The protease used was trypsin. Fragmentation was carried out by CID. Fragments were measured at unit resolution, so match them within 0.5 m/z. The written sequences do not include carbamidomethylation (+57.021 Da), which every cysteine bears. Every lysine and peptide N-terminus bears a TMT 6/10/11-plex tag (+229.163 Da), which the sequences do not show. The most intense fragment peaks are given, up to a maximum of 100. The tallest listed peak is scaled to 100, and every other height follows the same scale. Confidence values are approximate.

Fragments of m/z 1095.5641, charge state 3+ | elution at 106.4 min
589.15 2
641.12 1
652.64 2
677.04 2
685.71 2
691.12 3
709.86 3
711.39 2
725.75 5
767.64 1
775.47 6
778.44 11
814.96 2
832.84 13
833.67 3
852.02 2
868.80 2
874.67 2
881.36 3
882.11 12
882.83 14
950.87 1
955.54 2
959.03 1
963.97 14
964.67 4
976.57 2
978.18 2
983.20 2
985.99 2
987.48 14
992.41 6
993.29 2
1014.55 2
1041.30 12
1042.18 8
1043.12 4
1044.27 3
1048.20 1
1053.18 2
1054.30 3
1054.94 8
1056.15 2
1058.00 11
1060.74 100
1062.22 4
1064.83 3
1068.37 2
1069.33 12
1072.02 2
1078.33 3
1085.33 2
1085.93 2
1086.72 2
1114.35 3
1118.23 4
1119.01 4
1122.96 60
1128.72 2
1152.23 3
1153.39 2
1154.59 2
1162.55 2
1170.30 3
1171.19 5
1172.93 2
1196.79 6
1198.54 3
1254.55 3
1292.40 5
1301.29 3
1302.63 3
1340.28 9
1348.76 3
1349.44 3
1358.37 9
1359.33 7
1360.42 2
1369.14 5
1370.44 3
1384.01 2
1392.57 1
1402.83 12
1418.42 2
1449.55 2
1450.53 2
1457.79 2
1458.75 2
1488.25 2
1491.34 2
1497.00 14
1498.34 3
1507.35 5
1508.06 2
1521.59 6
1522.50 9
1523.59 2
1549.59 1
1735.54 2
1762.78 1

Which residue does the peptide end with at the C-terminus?
Arginine (R).

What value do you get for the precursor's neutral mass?
Using (m/z − 1.00728) × 3, the mass is 3283.670 Da.

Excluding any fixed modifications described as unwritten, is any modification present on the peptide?
None.

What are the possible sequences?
{"QLGLHPNWQFVDVYGMEPELLSMVPR": "99%"}

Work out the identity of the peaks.
1122.96: b17++; 882.83: b13++; 963.97: b14++; 832.84: b12++; 1041.30: y9; 1058.00: b16++; 778.44: b5; 1358.37: y12; 1042.18: y9 isotope; 1359.33: y12 isotope; 1521.59: y13; 992.41: b15++; 1507.35: b24++; 1171.19: b18++; 725.75: b10++; 1348.76: b21++; 589.15: y5

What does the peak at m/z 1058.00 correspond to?
The annotation at m/z 1058.00 is b16++, which stands for the first 16 residues (QLGLHPNWQFVDVYGM), charge 2+.

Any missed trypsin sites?
Missed sites: 0.

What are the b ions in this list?
b5, b10, b12, b13, b14, b15, b16, b17, b18, b21 and b24.

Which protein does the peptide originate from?
Ubiquitin carboxyl-terminal hydrolase isozyme L3 (Uchl3, Q9JKB1), residues 22 to 47.